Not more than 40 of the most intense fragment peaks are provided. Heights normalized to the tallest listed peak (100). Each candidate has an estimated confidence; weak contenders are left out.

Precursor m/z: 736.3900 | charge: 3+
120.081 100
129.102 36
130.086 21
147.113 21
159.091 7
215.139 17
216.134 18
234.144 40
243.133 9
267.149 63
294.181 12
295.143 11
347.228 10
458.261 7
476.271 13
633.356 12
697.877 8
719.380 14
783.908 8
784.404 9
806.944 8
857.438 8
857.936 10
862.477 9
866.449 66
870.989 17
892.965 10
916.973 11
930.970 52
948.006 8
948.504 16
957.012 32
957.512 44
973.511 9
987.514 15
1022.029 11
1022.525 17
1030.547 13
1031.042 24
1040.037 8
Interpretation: FFGDQVLRINVRNGDEISK
ID confidence: good, 90%
PTMs: none
Elemental formula: C97H155N29O30
Theoretical neutral mass: 2206.1495 Da
Source protein: Carboxypeptidase A4 (CPA4, Q9UI42)
Residues: 21-39
Neutral mass: 2206.148 Da
Peak annotations:
m/z 147.113: y1
m/z 234.144: y2
m/z 347.228: y3
m/z 476.271: y4
m/z 870.989: y15++
m/z 957.012: y17++
m/z 1030.547: y18++
m/z 295.143: b2
m/z 866.449: b15++
m/z 930.970: b16++
m/z 987.514: b17++
m/z 129.102: y1-H2O
m/z 130.086: y1-NH3
m/z 216.134: y2-H2O
m/z 458.261: y4-H2O
m/z 862.477: y15-NH3++
m/z 948.006: y17-H2O++
m/z 948.504: y17-NH3++
m/z 857.438: b15-H2O++
m/z 857.936: b15-NH3++
m/z 1022.029: b18-H2O++
m/z 267.149: a2
m/z 215.139: internal EI-CO
m/z 243.133: internal EI
m/z 120.081: imm(F)
m/z 957.512: y17++ M+1
m/z 1022.525: b18-H2O++ M+1
m/z 1031.042: y18++ M+1

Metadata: Source species: Homo sapiens. The peptides come from proteins digested with trypsin. The fragmentation method was HCD.